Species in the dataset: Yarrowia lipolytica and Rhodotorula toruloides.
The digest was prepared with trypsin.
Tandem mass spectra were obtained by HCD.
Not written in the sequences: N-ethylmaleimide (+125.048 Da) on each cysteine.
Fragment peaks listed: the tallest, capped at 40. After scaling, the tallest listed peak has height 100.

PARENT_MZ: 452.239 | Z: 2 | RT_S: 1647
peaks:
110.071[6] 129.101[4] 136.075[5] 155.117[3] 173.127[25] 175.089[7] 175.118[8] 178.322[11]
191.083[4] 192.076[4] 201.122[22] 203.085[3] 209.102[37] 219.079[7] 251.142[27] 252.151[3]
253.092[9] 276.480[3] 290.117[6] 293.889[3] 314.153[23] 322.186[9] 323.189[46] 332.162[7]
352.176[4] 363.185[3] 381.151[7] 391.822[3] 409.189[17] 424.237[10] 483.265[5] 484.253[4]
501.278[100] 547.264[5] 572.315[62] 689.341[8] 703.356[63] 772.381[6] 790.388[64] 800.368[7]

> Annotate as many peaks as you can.
173.127 = a2, 175.089 = int(MA-CO), 175.118 = y1, 191.083 = int(SM-CO), 201.122 = b2, 203.085 = int(MA), 219.079 = int(SM), 251.142 = y4^2, 290.117 = int(SMA), 314.153 = b3-H2O, 332.162 = b3, 352.176 = y6^2, 483.265 = y4-H2O, 484.253 = y4-NH3, 501.278 = y4, 572.315 = y5, 703.356 = y6, 772.381 = y7-H2O, 790.388 = y7

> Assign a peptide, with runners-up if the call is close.
LSMAPTQR
Estimated probability: 99%

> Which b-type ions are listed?
b2 and b3.

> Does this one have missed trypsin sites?
There are none.

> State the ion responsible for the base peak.
m/z 501.278 is labelled y4, which refers to the last 4 residues (PTQR), charge 1+.